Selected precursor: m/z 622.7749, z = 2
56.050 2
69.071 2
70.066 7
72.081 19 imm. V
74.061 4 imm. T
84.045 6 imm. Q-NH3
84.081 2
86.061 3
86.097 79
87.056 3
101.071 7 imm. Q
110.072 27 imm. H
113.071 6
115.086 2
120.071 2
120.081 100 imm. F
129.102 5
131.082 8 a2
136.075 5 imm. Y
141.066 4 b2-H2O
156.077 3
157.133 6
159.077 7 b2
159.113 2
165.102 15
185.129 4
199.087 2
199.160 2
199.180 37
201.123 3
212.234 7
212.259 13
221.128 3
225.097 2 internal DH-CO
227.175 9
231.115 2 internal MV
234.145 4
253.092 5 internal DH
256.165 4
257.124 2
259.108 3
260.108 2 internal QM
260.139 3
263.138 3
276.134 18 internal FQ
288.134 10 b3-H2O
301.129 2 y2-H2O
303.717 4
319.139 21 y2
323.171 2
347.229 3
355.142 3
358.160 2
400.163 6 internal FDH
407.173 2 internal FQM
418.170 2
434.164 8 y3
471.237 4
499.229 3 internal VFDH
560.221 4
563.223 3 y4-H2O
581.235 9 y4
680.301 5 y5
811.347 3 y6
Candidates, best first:
- GTFQMVFDHY | 0.99
Mods: none; Chemical formula: C58H77N13O16S; Theoretical neutral mass: 1243.5332 Da; Precursor mass error: +1.6 ppm; Share of listed intensity explained: 52%; Cleavages seen: 6 of 9; Protein: Elongation factor G (fusA, A0A3F3HA15); Species: Fructobacillus tropaeoli; Residues the ladder does not order: G1-T2, F3-Q4, H9-Y10

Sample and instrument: Sampled organism(s): Fructobacillus tropaeoli. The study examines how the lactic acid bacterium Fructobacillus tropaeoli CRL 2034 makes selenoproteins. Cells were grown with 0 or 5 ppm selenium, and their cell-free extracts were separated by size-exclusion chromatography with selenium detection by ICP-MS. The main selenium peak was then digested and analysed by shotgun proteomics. Recorded for this sample: strain: CRL 2034; material: cell-free extract; medium: MRSf; time: 24 h growth; extract: size-exclusion chromatography selenium peak fraction, trypsin digest. Proteolytic enzyme: trypsin. Which instrument and fragmentation? Q Exactive HF and HCD.